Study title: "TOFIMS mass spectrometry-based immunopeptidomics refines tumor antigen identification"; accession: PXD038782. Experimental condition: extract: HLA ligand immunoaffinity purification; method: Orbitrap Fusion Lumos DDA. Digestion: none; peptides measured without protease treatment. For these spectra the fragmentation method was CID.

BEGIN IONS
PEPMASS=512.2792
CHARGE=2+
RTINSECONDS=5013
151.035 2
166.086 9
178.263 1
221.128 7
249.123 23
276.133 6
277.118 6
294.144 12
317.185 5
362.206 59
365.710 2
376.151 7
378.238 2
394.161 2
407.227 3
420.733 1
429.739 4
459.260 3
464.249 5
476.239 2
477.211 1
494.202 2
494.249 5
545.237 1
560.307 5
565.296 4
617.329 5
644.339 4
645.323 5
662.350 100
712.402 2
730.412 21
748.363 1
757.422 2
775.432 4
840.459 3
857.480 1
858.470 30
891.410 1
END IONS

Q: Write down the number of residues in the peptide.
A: 9 residues long.

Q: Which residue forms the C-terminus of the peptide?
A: F (phenylalanine).

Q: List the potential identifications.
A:
  TFLPTGLQF - 0.99

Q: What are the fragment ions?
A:
y1	166.086
y2	294.144
y3	407.227
y4	464.249
y5	565.296
y6	662.350
y7	775.432
b2	249.123
b3	362.206
b4	459.260
b5	560.307
b6	617.329
b7	730.412
b8	858.470
y2-H2O	276.133
y2-NH3	277.118
y6-H2O	644.339
y6-NH3	645.323
y7-H2O	757.422
b7-H2O	712.402
b8-H2O	840.459
a2	221.128

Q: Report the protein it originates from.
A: Carboxypeptidase Q (CPQ, Q9Y646), residues 367 to 375.